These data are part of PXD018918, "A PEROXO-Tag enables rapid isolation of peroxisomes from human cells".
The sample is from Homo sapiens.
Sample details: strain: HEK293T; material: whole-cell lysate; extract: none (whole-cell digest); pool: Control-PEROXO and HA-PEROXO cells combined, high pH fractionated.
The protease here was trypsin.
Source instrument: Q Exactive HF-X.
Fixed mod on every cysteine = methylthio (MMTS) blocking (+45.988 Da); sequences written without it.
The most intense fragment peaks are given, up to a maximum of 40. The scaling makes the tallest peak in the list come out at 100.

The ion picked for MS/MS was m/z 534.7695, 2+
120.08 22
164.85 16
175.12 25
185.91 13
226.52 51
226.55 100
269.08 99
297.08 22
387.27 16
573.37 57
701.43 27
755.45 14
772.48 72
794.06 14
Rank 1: CFAQSVVLR
Reliability: 0.99
Mods: only the fixed ones
Elemental formula: C46H77N13O12S2
Monoisotopic mass: 1067.5256 Da
Intensity explained: 52%
Backbone bonds with an ion: 5 of 8
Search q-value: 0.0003
From protein: Protein misato homolog 1 (MSTO1, Q9BUK6)
Observed mass: 1067.524 Da
Ion assignments: 175.12 -> y1; 387.27 -> y3; 573.37 -> y5; 701.43 -> y6; 297.08 -> b2; 755.45 -> y7-NH3; 269.08 -> a2; 120.08 -> imm(F)